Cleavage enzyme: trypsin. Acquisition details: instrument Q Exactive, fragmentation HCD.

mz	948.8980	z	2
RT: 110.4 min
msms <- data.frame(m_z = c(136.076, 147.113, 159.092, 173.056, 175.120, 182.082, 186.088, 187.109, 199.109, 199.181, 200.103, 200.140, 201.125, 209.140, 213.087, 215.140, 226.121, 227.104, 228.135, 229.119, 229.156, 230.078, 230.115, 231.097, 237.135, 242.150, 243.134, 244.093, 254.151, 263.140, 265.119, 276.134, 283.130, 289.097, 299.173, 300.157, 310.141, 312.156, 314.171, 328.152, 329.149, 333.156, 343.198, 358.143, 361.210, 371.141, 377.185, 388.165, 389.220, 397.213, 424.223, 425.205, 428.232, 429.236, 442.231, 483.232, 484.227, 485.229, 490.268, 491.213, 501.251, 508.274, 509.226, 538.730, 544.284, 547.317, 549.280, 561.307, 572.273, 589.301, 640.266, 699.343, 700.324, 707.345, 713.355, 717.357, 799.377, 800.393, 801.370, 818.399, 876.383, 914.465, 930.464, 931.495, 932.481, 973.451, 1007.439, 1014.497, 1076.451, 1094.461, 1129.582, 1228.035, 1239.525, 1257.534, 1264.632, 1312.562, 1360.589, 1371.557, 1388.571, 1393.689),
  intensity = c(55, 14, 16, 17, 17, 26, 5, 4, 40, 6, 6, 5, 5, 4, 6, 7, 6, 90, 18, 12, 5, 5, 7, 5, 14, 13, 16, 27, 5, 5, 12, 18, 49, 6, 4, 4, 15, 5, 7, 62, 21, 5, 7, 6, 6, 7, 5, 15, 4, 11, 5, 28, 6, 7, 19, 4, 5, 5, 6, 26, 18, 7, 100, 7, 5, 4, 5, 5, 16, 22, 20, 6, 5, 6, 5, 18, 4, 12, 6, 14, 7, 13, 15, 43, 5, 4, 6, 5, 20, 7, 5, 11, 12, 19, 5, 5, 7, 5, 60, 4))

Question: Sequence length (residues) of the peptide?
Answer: Residue count: 15.

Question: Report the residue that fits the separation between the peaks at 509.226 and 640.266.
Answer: The two peaks differ by 131.040; this matches methionine (M), residue mass 131.040.

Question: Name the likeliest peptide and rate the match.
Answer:
* HVYTPDYMSYMPETY, 99%

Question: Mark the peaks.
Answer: 136.076 = imm. Y, 182.082 = y1, 209.140 = a2, 237.135 = b2, 265.119 = y2-H2O, 283.130 = y2, 310.141 = int. PET-H2O, 328.152 = int. PET, 358.143 = int. MPE, 483.232 = b4-H2O, 491.213 = y4-H2O, 501.251 = b4, 509.226 = y4, 538.730 = b9-H2O++, 640.266 = y5, 876.383 = b7, 1007.439 = b8, 1076.451 = b9-H2O, 1094.461 = b9, 1239.525 = b10-H2O, 1257.534 = b10, 1388.571 = b11

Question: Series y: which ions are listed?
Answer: y1, y2, y4 and y5.

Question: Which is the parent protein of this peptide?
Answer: Malic enzyme (NEMVEDRAFT_v1g173675, A7SRZ0), residues 546 to 560.